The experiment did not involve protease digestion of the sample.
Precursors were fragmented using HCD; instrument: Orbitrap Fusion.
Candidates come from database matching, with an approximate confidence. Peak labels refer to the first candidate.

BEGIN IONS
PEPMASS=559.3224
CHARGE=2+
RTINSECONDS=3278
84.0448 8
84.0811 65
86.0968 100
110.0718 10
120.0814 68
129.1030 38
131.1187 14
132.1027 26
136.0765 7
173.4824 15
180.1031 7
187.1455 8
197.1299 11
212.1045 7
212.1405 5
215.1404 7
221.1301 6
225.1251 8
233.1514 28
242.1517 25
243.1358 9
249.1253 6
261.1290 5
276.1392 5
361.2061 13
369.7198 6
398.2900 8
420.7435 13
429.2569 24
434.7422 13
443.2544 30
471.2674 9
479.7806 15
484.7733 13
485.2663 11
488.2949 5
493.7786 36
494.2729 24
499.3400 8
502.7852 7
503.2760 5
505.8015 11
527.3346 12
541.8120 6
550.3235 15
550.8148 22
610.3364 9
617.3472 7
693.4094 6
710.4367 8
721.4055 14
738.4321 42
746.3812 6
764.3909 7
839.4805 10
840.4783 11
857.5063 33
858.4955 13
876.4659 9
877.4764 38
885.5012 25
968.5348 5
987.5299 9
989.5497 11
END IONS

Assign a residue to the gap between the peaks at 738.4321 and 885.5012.
Gap 147.0691: phenylalanine (F), residue mass 147.0684.

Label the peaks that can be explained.
84.04 imm(E-H2O), 84.08 imm(K-NH3), 86.10 imm(L/I), 120.08 imm(F), 132.10 y1, 212.10 internal-PN, 215.14 y2-H2O, 221.13 internal-FT-CO, 233.15 y2, 249.13 internal-FT, 361.21 b6-NH3++, 369.72 b6++, 398.29 b3, 434.74 b7-NH3++, 443.25 b7++, 484.77 b8-H2O++, 485.27 b8-NH3++, 493.78 b8++, 499.34 a4, 527.33 b4, 550.32 precursor-H2O++, 550.81 precursor-NH3++, 710.44 a6, 721.41 b6-NH3, 738.43 b6, 857.51 a7, 876.47 y7, 885.50 b7, 968.53 b8-H2O, 989.55 y8

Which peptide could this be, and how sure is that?
#1 KLREPNFTL (prob. 0.99)

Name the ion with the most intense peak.
The peak at m/z 86.0968 is assigned to imm(L/I), which represents the immonium ion of leucine or isoleucine.

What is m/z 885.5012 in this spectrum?
m/z 885.5012 corresponds to b7, i.e. the first 7 residues (KLREPNF), charge 1+.

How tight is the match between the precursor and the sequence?
The m/z should be 559.3218 in theory, so the error is +1.0 ppm.

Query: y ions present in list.
y1, y2, y7 and y8.